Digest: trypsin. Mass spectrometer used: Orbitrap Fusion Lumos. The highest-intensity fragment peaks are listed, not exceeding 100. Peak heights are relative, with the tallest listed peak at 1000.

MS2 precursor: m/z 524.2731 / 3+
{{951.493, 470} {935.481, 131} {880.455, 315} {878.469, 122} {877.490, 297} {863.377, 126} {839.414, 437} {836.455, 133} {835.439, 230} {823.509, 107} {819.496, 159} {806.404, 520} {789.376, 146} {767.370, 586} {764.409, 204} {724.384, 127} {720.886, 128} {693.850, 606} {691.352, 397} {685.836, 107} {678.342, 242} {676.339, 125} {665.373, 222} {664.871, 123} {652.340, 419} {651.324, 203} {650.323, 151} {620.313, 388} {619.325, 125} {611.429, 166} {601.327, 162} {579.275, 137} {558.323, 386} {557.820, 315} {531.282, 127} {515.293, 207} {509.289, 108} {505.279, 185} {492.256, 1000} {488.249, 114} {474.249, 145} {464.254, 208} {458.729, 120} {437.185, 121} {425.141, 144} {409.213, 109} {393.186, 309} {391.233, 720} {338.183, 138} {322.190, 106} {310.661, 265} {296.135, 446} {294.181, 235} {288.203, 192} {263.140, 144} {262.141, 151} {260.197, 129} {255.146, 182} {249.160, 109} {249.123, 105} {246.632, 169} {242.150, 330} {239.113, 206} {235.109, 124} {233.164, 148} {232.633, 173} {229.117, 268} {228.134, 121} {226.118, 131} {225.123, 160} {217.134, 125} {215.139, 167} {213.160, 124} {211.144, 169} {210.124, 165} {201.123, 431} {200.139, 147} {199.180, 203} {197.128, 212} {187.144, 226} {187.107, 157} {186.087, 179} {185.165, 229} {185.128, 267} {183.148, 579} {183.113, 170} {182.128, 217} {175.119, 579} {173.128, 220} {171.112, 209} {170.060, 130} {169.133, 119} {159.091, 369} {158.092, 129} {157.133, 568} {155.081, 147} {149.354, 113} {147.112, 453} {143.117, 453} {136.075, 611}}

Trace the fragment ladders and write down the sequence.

Neutral precursor mass: 1569.797 Da, from m/z 524.2731 at charge 3+.

y-ion series, C-terminus onward, starting at 19.018 (water plus a proton):
y1 147.112: +128.094 = K
y2 294.181: +147.069 = F
y3 391.233: +97.052 = P
y4 505.279: +114.046 = N
y5 652.340: +147.061 = F
y6 767.370: +115.030 = D
y7 880.455: +113.085 = L/I
y8 951.493: +71.038 = A
Remaining mass between the last y ion and MH+: 619.31 = an unread stretch

The b-ion series, read from the N-terminus, with a start of 1.007 (one proton):
b2 239.113: +238.106 = maybe H + T; order not shown
b3 296.135: +57.022 = G
b4 393.186: +97.051 = P
b5 492.256: +99.070 = V
b6 620.313: +128.057 = Q
b7 691.352: +71.039 = A

Partial sequence: <gap 238.106>GPVQALDFNPFK. L stands for leucine or isoleucine, which have the same mass.

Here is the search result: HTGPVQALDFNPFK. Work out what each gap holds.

- HT: calculated 238.107, observed 238.106
Its calculated mass is 1569.794 Da, and the precursor gives 1569.797.

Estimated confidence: 99%
Peak annotations: y1 147.112, b2 239.113, b5 2+ 246.632, y2 294.181, b3 296.135, b6 2+ 310.661, y3 391.233, b4 393.186, b5-H2O 474.249, y4-NH3 488.249, b5 492.256, y4 505.279, b6 620.313, y5 652.340, b7 691.352, y6 767.370, y7 880.455, y8 951.493